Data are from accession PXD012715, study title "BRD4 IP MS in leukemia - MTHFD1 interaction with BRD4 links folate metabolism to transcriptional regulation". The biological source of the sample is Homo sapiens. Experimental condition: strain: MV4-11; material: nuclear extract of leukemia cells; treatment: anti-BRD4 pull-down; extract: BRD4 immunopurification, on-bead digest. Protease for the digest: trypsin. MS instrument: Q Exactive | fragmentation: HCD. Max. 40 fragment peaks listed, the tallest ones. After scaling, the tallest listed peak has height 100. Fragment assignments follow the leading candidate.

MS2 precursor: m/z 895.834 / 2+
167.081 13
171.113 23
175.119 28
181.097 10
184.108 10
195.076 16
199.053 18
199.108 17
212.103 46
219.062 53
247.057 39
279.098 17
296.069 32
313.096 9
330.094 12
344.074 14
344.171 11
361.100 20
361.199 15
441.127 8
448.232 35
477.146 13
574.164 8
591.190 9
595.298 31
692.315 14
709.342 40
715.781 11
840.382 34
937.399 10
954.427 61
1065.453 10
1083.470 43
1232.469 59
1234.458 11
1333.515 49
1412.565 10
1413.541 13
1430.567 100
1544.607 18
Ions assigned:
internal-PT-28: 171.113
y1: 175.119
internal-PT-18: 181.097
internal-PN-28: 184.108
internal-PT: 199.108
internal-PN: 212.103
a2: 219.062
b2: 247.057
b3-17: 344.074
y2-17: 344.171
b3: 361.100
y2: 361.199
b4-17: 441.127
y3: 448.232
internal-PTC[Methylthio]E: 477.146
internal-PTC[Methylthio]EN: 591.190
y4: 595.298
y5-17: 692.315
y5: 709.342
y11^2+: 715.781
y6: 840.382
y7-17: 937.399
y7: 954.427
y8-18: 1065.453
y8: 1083.470
y9: 1232.469
y10: 1333.515
y11-18: 1412.565
y11-17: 1413.541
y11: 1430.567
y12: 1544.607
Best hit: C[Methylthio]PNPTC[Methylthio]ENMNFSWR (very high)
Molecular formula: C73H107N21O22S5 | Calculated mass: 1789.6503 Da | Share of listed intensity explained: 86% | Bond coverage: 12 of 13 | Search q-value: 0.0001 | Species: Homo sapiens | Observed mass: 1789.653 Da